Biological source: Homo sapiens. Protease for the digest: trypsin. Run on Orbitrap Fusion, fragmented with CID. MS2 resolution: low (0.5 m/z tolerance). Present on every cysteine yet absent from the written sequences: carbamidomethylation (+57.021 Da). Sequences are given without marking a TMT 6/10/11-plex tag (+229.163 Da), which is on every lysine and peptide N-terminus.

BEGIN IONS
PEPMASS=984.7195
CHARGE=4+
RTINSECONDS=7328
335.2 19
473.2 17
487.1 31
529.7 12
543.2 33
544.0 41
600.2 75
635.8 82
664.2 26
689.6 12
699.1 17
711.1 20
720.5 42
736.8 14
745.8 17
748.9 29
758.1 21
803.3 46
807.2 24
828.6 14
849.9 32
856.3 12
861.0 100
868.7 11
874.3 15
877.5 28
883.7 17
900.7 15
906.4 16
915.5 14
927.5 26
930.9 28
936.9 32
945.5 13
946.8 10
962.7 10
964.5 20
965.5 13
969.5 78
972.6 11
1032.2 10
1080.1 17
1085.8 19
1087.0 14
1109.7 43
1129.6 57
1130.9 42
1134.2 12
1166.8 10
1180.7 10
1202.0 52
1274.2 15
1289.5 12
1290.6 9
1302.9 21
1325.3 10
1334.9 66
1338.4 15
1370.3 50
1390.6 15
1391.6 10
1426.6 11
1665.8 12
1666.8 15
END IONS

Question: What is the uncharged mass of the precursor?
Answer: 3934.849 Da, obtained as 4 × (m/z − 1.00728).

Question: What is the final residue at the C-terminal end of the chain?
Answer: Residue: arginine (R).

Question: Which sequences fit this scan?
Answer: RPYGVGLLIAGYDDM[+15.9949]GPHIFQTCPSANYFDCR
Chance of being right: 99%

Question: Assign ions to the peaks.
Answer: [(635.8, "b10++"), (600.2, "b9++"), (1129.6, "y9+"), (803.3, "b13++"), (720.5, "b18+++"), (543.2, "b8++"), (936.9, "b23+++"), (487.1, "b7++"), (664.2, "b11++"), (758.1, "b19+++"), (1085.8, "b8+"), (335.2, "y2+"), (473.2, "y7++"), (745.8, "b12++"), (1390.6, "y11+"), (874.3, "y6+"), (1666.8, "y13+ M+1"), (945.5, "y7+"), (1289.5, "y10+"), (856.3, "y6-H2O+"), (1665.8, "y13+"), (1426.6, "y24++"), (972.6, "b7+"), (962.7, "b16++"), (1325.3, "y22-H2O++"), (1032.2, "y8+"), (1166.8, "y19++"), (1180.7, "b9-H2O+"), (1391.6, "y11+ M+1"), (1290.6, "y10+ M+1")]